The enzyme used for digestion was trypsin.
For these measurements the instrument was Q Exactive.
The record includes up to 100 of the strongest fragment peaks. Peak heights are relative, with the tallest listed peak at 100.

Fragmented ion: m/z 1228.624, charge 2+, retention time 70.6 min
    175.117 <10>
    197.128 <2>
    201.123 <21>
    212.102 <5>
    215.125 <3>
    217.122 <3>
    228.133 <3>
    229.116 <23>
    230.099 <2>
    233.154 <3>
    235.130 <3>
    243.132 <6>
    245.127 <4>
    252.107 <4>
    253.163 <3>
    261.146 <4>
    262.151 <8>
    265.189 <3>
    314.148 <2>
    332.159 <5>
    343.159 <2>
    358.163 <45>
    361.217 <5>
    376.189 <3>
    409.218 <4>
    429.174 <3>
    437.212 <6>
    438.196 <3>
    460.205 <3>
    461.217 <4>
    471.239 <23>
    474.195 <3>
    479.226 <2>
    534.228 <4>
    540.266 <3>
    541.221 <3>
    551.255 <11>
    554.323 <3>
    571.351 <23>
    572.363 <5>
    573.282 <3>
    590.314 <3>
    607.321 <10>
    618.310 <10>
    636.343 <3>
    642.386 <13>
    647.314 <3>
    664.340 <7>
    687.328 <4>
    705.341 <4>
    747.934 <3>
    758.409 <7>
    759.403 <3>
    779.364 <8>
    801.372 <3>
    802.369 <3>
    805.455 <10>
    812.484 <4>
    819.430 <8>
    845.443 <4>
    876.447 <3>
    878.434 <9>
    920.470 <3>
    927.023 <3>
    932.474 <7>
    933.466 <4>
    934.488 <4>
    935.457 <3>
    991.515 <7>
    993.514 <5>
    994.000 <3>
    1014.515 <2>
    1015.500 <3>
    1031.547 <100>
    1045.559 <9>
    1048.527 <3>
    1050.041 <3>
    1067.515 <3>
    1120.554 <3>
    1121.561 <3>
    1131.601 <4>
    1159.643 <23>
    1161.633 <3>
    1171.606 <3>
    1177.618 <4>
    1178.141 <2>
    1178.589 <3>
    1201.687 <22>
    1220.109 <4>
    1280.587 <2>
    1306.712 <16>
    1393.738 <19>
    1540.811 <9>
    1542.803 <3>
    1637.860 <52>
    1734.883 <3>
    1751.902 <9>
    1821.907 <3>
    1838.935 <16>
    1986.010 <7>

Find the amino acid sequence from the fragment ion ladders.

From precursor m/z 1228.624 and charge 2+, the neutral mass comes to 2455.233 Da.

y series (read from the C-terminus; start 19.018, water plus a proton):
y1 175.117: +156.099 = R
y3 361.217: +186.100 = possibly S + V
y5 571.351: +210.134 = possibly L/I + P
y6 642.386: +71.035 = A
y7 805.455: +163.069 = Y
y8 934.488: +129.033 = E
y9 1031.547: +97.059 = P
y10 1159.643: +128.096 = K
y11 1306.712: +147.069 = F
y12 1393.738: +87.026 = S
y13 1540.811: +147.073 = F
y14 1637.860: +97.049 = P
y15 1751.902: +114.042 = N
y16 1838.935: +87.033 = S
y17 1986.010: +147.075 = F
Step from the final y ion to the whole peptide (MH+): 470.23 = a gap of unknown composition

b series from the N-terminal end, starting value H+ (1.007):
b2 229.116: +228.109 = possibly D + L/I, or E + V, or M + P
b3 358.163: +129.047 = E
b4 471.239: +113.076 = L/I
b5 618.310: +147.071 = F
b6 705.341: +87.031 = S

These singly charged ions give only part of the sequence: <228.109>ELFSNPFSFKPEYA<210.134><186.100>R. Any L could be I.

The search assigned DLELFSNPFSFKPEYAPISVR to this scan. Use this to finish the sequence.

228.109 = DL (calculated 228.111)
210.134 = PI (calculated 210.137)
186.100 = SV (calculated 186.100)
Total: 2455.242 Da calculated, 2455.233 Da from the precursor.

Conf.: 0.98
Peak assignments: {"1031.547": "y9", "1637.860": "y14", "358.163": "b3", "229.116": "b2", "571.351": "y5", "471.239": "b4", "1159.643": "y10", "201.123": "a2", "1393.738": "y12", "1306.712": "y11", "1838.935": "y16", "642.386": "y6", "805.455": "y7", "175.117": "y1", "607.321": "PFSFK internal", "618.310": "b5", "1751.902": "y15", "1540.811": "y13", "819.430": "y14^2", "1986.010": "y17", "243.132": "LE internal", "332.159": "PFS internal", "361.217": "y3", "993.514": "y17^2", "212.102": "NP internal", "1220.109": "precursor-17^2", "705.341": "b6", "934.488": "y8", "245.127": "PF internal", "687.328": "b6-18", "1050.041": "y18^2", "590.314": "a5", "1734.883": "y15-17", "802.369": "b7-17", "801.372": "b7-18", "1821.907": "y16-17", "1048.527": "b18^2", "554.323": "y5-17", "876.447": "y15^2", "314.148": "PFS-18 internal", "1014.515": "y9-17", "479.226": "PFSF internal", "1280.587": "b11-17"}